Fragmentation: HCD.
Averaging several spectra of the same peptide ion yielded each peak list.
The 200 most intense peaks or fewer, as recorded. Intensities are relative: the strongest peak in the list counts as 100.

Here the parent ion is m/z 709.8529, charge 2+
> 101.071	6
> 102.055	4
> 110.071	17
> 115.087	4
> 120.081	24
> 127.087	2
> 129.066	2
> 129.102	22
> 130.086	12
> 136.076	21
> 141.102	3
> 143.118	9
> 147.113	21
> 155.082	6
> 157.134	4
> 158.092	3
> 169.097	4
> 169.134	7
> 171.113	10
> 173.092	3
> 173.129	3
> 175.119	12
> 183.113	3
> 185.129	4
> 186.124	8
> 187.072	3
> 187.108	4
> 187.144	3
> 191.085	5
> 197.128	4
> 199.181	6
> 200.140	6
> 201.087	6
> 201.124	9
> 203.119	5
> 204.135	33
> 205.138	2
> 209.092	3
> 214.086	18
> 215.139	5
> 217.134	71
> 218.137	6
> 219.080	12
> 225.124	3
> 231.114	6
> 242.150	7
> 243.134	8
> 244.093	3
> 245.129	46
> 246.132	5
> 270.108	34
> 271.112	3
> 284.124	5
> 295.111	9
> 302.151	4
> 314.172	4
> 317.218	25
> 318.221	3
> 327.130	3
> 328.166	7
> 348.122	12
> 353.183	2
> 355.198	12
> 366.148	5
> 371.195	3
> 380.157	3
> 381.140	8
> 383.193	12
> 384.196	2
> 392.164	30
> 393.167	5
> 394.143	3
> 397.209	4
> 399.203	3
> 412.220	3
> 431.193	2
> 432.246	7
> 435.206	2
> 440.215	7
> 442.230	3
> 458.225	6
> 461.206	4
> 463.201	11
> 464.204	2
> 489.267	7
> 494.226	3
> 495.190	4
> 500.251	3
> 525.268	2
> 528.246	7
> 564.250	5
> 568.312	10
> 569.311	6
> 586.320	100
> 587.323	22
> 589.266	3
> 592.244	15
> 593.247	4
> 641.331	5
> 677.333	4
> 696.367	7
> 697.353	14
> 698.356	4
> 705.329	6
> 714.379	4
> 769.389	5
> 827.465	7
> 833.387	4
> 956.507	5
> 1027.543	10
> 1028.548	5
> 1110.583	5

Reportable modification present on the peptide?
Reportable modification: yes; oxidation on M3.

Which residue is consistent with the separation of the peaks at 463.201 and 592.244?
Here the gap is 129.043, a match for glutamate (E) with its residue mass of 129.043.

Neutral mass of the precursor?
1417.691 Da, from (m/z − 1.00728) × 2.

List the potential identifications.
PFM(ox)AELQPGDLGK (confidence 99%)

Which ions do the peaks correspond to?
imm. Q: 101.071
imm. E: 102.055
imm. F: 120.081
int(PG-28): 127.087
y1-18: 129.102
y1-17: 130.086
int(LG-28): 143.118
y1: 147.113
int(PG): 155.082
int(LG): 171.113
int(AE-28): 173.092
y2-18: 186.124
y2-17: 187.108
int(M(ox)A-28): 191.085
int(AE): 201.087
y2: 204.135
y2 isotope: 205.138
int(EL-28): 215.139
a2: 217.134
a2 isotope: 218.137
int(M(ox)A): 219.080
int(EL-18): 225.124
int(LQ): 242.150
int(EL): 243.134
b2: 245.129
b2 isotope: 246.132
int(PGD): 270.108
int(PGD) isotope: 271.112
int(FM(ox)): 295.111
int(AEL): 314.172
y3: 317.218
y3 isotope: 318.221
b3-64: 328.166
int(M(ox)AE): 348.122
int(ELQ-18): 353.183
int(FM(ox)A): 366.148
int(ELQ): 371.195
int(PGDL): 383.193
int(PGDL) isotope: 384.196
b3: 392.164
b3 isotope: 393.167
b4-64: 399.203
y4: 432.246
a4: 435.206
int(PGDLG): 440.215
int(AELQ): 442.230
int(M(ox)AEL): 461.206
b4: 463.201
b4 isotope: 464.204
y5: 489.267
int(FM(ox)AE): 495.190
b5-64: 528.246
a5: 564.250
y6-18: 568.312
y6-18 isotope: 569.311
y6: 586.320
y6 isotope: 587.323
b5: 592.244
b5 isotope: 593.247
b6-64: 641.331
a6: 677.333
y7-18: 696.367
y7-17: 697.353
y7-17 isotope: 698.356
b6: 705.329
y7: 714.379
b7-64: 769.389
y8: 827.465
b7: 833.387
y9: 956.507
y10: 1027.543
y10 isotope: 1028.548
y11-64: 1110.583

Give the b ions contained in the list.
b2, b3, b4, b5, b6 and b7.